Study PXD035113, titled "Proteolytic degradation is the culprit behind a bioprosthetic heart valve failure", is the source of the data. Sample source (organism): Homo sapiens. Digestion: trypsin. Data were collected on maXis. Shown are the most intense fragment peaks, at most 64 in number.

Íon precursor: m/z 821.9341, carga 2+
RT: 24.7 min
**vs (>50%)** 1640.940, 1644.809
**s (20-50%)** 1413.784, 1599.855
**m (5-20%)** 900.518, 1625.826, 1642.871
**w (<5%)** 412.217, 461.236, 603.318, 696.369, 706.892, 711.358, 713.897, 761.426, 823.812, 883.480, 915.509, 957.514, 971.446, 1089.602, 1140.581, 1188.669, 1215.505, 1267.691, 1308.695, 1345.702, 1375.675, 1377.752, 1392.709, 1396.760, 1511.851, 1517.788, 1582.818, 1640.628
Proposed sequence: KYNELLKSYQWK[Carbamyl]
Est. probability: 0.30
Could also be: K[Carbamyl]YNELLKSYQWK [0.10]
The site of the modification is ambiguous.
Neutral mass: 1641.854 Da
Peak identities for the first candidate: 761.426 b6, 1267.691 b10